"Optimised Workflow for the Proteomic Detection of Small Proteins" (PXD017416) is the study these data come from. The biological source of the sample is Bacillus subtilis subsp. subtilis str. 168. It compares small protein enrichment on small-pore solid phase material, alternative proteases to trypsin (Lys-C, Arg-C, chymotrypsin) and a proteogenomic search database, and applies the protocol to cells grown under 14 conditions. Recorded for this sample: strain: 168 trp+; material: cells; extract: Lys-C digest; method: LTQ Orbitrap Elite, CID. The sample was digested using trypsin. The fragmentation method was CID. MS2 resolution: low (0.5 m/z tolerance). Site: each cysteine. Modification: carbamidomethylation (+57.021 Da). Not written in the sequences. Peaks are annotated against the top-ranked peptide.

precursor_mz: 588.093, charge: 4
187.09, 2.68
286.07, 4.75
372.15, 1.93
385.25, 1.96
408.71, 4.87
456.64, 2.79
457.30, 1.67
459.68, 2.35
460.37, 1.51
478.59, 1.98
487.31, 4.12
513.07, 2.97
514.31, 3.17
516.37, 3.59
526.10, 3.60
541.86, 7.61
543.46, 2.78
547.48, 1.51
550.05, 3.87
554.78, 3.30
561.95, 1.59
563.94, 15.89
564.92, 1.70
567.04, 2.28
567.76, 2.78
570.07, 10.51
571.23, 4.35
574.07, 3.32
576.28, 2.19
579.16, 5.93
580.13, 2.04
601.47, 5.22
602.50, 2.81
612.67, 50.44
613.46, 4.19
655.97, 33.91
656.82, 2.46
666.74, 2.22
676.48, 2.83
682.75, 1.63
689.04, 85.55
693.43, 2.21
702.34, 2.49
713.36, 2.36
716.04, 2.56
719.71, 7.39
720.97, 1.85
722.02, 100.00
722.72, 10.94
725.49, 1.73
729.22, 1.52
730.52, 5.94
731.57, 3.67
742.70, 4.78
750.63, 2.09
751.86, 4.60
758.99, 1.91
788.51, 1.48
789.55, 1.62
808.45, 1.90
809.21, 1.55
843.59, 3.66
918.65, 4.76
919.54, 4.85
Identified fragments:
b3: 286.07
y11 2+ or b10 2+: 563.94
y16 3+: 570.07
y12 2+ or b11 2+: 612.67
y18 3+: 655.97
y19 3+: 689.04
y20 3+: 722.02
y17 2+: 918.65
Sequence: GEVVEELRLTPVAARLGELLGK
Conf.: almost certain, 99%
Modified residues: none | Elemental formula: C104H181N29O32 | Monoisotopic mass: 2348.3427 Da | Share of listed intensity explained: 63% | Cleavages seen: 5 of 21 | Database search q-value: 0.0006 | Species: Bacillus subtilis | Residues whose order the peaks leave open: G1-E2, L7-K22